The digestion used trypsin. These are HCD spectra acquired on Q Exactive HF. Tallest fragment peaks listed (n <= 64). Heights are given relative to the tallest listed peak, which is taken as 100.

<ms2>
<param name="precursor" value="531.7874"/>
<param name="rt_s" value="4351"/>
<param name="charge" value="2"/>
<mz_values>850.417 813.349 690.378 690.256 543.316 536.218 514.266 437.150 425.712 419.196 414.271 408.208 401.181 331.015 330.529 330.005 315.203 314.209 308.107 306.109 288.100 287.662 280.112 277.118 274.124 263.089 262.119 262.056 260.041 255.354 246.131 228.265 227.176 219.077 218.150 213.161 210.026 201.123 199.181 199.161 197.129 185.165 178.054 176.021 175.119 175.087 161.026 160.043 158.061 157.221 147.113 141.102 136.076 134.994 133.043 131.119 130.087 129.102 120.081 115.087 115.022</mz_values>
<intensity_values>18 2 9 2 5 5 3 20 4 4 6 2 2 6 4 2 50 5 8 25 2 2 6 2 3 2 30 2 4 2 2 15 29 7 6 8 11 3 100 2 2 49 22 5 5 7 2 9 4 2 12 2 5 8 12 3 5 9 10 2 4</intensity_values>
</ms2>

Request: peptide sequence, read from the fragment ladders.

Charge 2+ and m/z 531.7874 put the neutral mass of the precursor at 1061.560 Da.

y ions: C-terminus first, starting mass water plus a proton (19.018):
y1 147.113: +128.095 = K
y2 218.150: +71.037 = A
y3 315.203: +97.053 = P
y4 414.271: +99.068 = V
y5 543.316: +129.045 = E
y6 690.378: +147.062 = F
y7 850.417: +160.039 = C(+57.02)
Between the last y ion and the whole peptide (MH+): 212.15 = possibly L/I + V

That gives <gap 212.15>C(+57.02)FEVPAK; these steps do not settle the rest.

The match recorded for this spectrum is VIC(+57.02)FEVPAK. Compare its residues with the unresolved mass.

Gap 212.15 -> VI (212.152)
The peptide's calculated mass is 1061.558 Da.

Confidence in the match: 99%
Identified fragments:
315.203: y(3)+
185.165: a(2)+
437.150: int. C(+57.02)FE
850.417: y(7)+
147.113: y(1)+
133.043: C(cam) immonium
120.081: F immonium
690.378: y(6)+
129.102: y(1)-H2O+
213.161: b(2)+
414.271: y(4)+
218.150: y(2)+
536.218: int. C(+57.02)FEV
543.316: y(5)+
130.087: y(1)-NH3+
425.712: y(7)++
201.123: y(2)-NH3+